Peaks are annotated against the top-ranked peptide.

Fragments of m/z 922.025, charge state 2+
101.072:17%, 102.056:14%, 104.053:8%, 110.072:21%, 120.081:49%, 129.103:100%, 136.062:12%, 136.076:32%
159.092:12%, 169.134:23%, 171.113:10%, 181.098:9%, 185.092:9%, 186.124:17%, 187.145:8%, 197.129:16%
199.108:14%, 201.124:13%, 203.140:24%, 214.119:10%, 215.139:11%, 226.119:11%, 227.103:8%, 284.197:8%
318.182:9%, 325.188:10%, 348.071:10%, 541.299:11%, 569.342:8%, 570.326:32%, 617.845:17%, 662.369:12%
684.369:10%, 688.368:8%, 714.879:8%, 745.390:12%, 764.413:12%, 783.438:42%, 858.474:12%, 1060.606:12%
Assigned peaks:
203.140: y2 +LA
1060.606: y11
214.119: b2 +NV
569.342: b5 +KQV
684.369: b6 +D
783.438: b7 +V
662.369: b13^2
764.413: b15^2 +FG
325.188: b3-NH3
617.845: b12-H2O^2
186.124: a2
284.197: int. GIL
318.182: int. FGI
541.299: int. PTLTGA
101.072: immonium Q
120.081: immonium F
Top candidate: NVKQVDVPTLTGAFGILA [0.90]
Modifications: none
Molecular formula: C84H139N21O25
Monoisotopic mass: 1842.0251 Da
Explained intensity: 39%
Cleavages seen: 7 of 17
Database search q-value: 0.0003
Species: Mus musculus
Neutral mass: 1842.035 Da
Residues whose order the peaks leave open: N1-V2, K3-V5, P8-A13, F14-G15, L17-A18

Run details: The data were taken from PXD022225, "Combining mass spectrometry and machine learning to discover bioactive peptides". Sample species: Mus musculus. Conditions of this sample: material: brain; strain: C57BL/KS; genotype: Lepr db/+; health: lean control; time: age 15 weeks. These are peptides measured without any protease digest. Peptides were fragmented with HCD.